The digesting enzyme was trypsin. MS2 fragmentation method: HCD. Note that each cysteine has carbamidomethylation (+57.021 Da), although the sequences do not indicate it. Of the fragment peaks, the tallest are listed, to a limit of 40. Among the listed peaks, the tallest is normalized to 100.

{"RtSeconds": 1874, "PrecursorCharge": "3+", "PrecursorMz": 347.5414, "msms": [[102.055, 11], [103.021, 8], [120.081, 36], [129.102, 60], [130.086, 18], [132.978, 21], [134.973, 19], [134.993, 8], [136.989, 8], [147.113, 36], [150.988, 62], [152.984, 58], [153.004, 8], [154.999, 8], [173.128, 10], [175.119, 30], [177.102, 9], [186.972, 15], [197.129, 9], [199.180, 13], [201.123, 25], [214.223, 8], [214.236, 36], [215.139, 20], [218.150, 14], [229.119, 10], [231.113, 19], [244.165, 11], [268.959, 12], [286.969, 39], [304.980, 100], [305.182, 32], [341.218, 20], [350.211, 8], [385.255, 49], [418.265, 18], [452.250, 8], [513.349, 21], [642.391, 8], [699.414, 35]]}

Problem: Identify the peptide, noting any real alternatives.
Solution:
#1 VELGEKPLR (confidence 0.99)

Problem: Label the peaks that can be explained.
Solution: [(175.12, "y(1) +R"), (385.26, "y(3) +PL"), (513.35, "y(4) +K"), (642.39, "y(5) +E"), (699.41, "y(6) +G"), (350.21, "y(6) 2+"), (229.12, "b(2) +VE"), (201.12, "a(2)"), (102.06, "Imm-E")]

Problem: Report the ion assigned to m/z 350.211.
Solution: The peak at m/z 350.211 is assigned to y(6) 2+, which represents the last 6 residues (GEKPLR), charge 2+.

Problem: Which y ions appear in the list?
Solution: y1, y3, y4, y5 and y6.

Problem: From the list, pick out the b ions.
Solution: b2.

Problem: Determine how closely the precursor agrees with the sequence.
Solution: The computed m/z is 347.5415; the error is therefore -0.2 ppm.